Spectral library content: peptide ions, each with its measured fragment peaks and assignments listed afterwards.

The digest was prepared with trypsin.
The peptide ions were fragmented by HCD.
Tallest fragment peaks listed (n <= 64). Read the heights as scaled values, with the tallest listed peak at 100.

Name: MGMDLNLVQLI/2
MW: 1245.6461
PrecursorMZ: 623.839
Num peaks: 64
101.071 76 imm. Q
104.053 39 imm. M
117.102 8
129.066 7
132.102 100 y1
185.165 7
189.070 22 b2
196.145 16
197.129 22
199.181 13
200.140 13 internal LN-CO
211.108 9
214.155 36 internal QL-CO
224.139 17
227.269 34
227.285 19
228.135 75 internal LN
242.150 17 internal QL
245.186 74 y2
296.197 8
304.097 19 internal GMD
327.203 20 internal NLV
341.219 33 internal LNL
343.162 21 internal DLN
355.234 41 y3-H2O
356.217 8 y3-NH3
373.245 8 y3
379.233 7
381.178 7
388.177 13
395.265 12
417.180 13 internal GMDL
435.138 35 b4
456.246 17 internal DLNL
474.203 8 internal MDLN
502.218 7
503.200 14
514.198 12
520.228 14 a5
530.211 8 b5-H2O
531.224 10
548.221 17 b5
569.239 14
587.288 8
617.240 8
627.282 15
644.252 11 b6-H2O
644.312 21
645.238 46 b6-NH3
662.264 61 b6
682.323 25
726.347 9
730.328 13
743.377 10
747.352 14 a7
757.339 12 b7-H2O
758.322 51 b7-NH3
775.349 65 b7
829.393 10
857.391 15 b8-NH3
874.414 16 b8
886.384 8
985.459 8
1002.466 7
Confidence in the match: fairly high